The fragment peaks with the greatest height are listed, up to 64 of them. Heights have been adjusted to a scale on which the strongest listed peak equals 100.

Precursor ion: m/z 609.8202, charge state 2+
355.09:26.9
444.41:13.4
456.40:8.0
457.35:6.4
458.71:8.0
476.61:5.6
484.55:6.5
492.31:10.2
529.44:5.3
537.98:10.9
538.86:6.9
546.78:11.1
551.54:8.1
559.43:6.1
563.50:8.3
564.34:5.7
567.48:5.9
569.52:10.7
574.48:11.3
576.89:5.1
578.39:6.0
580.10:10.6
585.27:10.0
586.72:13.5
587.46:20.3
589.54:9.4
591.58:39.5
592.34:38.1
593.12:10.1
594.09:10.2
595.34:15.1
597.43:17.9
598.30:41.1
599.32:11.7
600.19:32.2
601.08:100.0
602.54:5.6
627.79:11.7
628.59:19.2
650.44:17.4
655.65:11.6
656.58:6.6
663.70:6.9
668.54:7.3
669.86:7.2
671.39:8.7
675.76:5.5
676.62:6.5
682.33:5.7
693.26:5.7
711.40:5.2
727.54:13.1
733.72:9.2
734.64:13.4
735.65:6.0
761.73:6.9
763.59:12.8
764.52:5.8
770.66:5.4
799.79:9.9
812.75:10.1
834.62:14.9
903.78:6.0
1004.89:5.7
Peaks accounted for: y4+ at 492.31; y5+ at 563.50; y6+ at 650.44; y7+ at 763.59; y8+ at 834.62; b5+ at 456.40; b6+ at 569.52; b8+ at 727.54; b6-H2O+ at 551.54; prec-H2O++ at 601.08; y7+ 13C at 764.52
Likeliest peptide: EALAALSASETR (90%)
Modifications: none
Mass error: +0.5 ppm
Intensity explained: 26%
Precursor neutral mass: 1217.626 Da

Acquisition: The origin of the sample is Selaginella moellendorffii. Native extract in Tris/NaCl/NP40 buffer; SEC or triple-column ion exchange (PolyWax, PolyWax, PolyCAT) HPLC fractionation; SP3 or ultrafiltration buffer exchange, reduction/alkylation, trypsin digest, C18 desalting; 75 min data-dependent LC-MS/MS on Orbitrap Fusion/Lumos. Conditions of this sample: run type: fraction series; material: green tissue; extract: native protein extract, size exclusion chromatography; fraction: SEC fraction 03. The sample was digested using trypsin. Instrument of acquisition: Orbitrap Fusion Lumos. Fragment masses are of low resolution, good to about 0.5 m/z.